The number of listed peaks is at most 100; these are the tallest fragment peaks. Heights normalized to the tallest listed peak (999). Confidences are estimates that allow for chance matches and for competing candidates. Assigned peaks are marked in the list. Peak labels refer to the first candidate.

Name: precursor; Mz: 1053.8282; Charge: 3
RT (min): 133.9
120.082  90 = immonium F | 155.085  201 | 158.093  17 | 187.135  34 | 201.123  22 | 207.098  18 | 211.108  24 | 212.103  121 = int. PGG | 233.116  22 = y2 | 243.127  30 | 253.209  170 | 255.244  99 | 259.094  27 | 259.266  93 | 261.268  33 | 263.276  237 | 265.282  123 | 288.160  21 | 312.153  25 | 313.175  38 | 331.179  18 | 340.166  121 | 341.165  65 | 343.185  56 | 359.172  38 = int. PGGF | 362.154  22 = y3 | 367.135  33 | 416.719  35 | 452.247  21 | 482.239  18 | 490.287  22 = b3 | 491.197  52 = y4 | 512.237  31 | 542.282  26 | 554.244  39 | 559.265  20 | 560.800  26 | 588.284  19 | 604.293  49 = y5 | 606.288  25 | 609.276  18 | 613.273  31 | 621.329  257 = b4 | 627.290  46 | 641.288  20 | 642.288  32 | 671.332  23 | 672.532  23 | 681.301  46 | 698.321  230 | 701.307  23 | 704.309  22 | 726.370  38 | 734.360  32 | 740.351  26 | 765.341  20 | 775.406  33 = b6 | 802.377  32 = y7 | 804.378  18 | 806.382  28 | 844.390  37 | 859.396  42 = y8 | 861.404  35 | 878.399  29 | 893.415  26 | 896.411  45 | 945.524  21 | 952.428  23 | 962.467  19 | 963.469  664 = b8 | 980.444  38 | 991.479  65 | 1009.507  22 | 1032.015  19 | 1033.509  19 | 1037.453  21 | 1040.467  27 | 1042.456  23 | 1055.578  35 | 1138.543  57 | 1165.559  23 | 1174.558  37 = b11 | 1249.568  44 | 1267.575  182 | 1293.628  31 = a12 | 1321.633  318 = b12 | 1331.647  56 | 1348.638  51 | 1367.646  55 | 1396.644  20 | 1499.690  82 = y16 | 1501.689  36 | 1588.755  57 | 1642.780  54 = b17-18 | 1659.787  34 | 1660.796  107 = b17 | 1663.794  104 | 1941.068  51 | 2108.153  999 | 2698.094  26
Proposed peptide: [TMTpro]-AGGMPGGMPGGFPGGGAPPSGGASSGPTIEEVD, 0.90
Modifications: a TMTpro tag on the N-terminus; Backbone bonds with an ion: 13 of 32; Measured neutral mass: 3158.463 Da; Peptide ends: one end was not made by the enzyme

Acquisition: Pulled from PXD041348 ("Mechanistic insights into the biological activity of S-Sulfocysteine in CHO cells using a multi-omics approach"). The sample derives from Cricetulus griseus. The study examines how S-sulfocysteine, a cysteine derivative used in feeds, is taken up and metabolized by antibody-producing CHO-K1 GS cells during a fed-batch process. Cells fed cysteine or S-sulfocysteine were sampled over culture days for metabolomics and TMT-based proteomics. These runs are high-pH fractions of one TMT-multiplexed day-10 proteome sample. The sample: run type: fraction series; strain: CHO-K1 GS; material: cells; extract: tryptic peptides, high pH reversed-phase fraction; fraction: fraction 2. The digest was prepared with trypsin. Mass spectrometer used: timsTOF Pro.